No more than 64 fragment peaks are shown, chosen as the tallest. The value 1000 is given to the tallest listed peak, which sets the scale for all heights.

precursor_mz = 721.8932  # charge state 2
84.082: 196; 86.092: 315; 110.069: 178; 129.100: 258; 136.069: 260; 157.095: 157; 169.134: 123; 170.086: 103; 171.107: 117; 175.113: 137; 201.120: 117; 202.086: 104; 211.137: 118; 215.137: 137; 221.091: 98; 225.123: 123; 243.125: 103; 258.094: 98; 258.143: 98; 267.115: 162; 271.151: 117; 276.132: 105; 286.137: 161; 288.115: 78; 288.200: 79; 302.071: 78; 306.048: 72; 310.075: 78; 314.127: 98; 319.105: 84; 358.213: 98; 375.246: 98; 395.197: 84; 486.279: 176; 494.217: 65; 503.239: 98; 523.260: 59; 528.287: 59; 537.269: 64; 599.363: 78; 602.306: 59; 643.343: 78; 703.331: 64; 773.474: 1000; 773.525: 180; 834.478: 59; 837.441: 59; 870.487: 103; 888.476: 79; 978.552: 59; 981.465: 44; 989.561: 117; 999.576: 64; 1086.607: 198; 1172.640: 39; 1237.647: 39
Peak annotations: 175.11 y1, 288.20 y2, 773.47 y6, 888.48 y7, 989.56 y8, 1086.61 y9, 157.10 b2, 286.14 b3, 870.49 y7-H2O, 486.28 y8-H2O²⁺, 537.27 b6-H2O, 129.10 a2, 258.14 a3, 314.13 int(PTD), 358.21 int(PLF), 86.09 imm. L/I
Proposed peptides:
1. GVEAPTDPLFQIR (0.99)
Molecular formula: C65H103N17O20
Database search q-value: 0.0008
Neutral mass: 1441.772 Da

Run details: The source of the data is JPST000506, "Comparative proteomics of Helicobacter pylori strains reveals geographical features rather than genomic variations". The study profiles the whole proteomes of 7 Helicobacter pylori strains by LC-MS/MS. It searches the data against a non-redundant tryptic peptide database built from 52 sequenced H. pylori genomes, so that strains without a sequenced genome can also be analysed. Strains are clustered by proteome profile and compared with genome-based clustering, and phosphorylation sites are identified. Recorded for this sample: organism: Helicobacter pylori. The protease used was trypsin.